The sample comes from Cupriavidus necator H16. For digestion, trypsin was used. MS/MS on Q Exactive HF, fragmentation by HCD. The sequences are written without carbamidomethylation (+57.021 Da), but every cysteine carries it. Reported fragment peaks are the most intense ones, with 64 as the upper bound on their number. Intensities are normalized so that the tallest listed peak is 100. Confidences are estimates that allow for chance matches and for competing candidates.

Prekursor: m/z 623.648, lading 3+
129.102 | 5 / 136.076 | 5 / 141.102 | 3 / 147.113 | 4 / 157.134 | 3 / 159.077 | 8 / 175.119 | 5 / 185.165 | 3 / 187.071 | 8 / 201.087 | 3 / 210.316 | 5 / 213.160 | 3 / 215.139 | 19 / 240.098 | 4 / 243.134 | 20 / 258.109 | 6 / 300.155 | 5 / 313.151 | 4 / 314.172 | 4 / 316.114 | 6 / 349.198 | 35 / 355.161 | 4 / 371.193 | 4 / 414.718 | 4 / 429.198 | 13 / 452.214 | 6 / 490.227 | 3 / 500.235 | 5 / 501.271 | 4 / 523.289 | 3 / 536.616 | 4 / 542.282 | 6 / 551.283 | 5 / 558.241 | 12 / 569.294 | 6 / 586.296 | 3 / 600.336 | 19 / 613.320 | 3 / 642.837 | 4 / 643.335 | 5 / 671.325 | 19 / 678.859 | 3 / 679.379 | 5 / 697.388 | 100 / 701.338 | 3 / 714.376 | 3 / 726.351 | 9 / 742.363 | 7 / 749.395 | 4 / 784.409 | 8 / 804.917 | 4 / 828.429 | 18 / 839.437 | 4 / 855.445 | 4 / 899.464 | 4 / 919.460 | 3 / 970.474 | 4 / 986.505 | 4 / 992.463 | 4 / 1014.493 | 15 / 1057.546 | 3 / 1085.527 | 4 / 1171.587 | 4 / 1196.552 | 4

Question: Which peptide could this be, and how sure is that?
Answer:
#1 IEIDAELAN(deam)AMPPEQVK	very high

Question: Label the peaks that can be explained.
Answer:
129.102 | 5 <y1-H2O> / 136.076 | 5 <unknown> / 141.102 | 3 <unknown> / 147.113 | 4 <y1> / 157.134 | 3 <unknown> / 159.077 | 8 <DA-CO internal> / 175.119 | 5 <unknown> / 185.165 | 3 <unknown> / 187.071 | 8 <DA internal> / 201.087 | 3 <AE internal> / 210.316 | 5 <unknown> / 213.160 | 3 <unknown> / 215.139 | 19 <a2> / 240.098 | 4 <EQ-H2O internal> / 243.134 | 20 <b2> / 258.109 | 6 <EQ internal> / 300.155 | 5 <IDA internal> / 313.151 | 4 <unknown> / 314.172 | 4 <AEL internal> / 316.114 | 6 <DAE internal> / 349.198 | 35 <y6^2> / 355.161 | 4 <PEQ internal> / 371.193 | 4 <LAN(deam)A internal> / 414.718 | 4 <y7^2> / 429.198 | 13 <EIDA internal> / 452.214 | 6 <PPEQ internal> / 490.227 | 3 <unknown> / 500.235 | 5 <unknown> / 501.271 | 4 <unknown> / 523.289 | 3 <unknown> / 536.616 | 4 <unknown> / 542.282 | 6 <b5> / 551.283 | 5 <PPEQV internal> / 558.241 | 12 <unknown> / 569.294 | 6 <unknown> / 586.296 | 3 <unknown> / 600.336 | 19 <y5> / 613.320 | 3 <unknown> / 642.837 | 4 <unknown> / 643.335 | 5 <unknown> / 671.325 | 19 <b6> / 678.859 | 3 <unknown> / 679.379 | 5 <y6-H2O> / 697.388 | 100 <y6> / 701.338 | 3 <unknown> / 714.376 | 3 <unknown> / 726.351 | 9 <unknown> / 742.363 | 7 <unknown> / 749.395 | 4 <unknown> / 784.409 | 8 <b7> / 804.917 | 4 <unknown> / 828.429 | 18 <y7> / 839.437 | 4 <unknown> / 855.445 | 4 <b8> / 899.464 | 4 <y8> / 919.460 | 3 <unknown> / 970.474 | 4 <b9> / 986.505 | 4 <unknown> / 992.463 | 4 <unknown> / 1014.493 | 15 <y9> / 1057.546 | 3 <unknown> / 1085.527 | 4 <y10> / 1171.587 | 4 <unknown> / 1196.552 | 4 <unknown>

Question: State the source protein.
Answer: NAD-reducing hydrogenase HoxS subunit gamma (hoxU, P22318), residues 176 to 192.

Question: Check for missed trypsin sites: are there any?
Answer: No missed sites.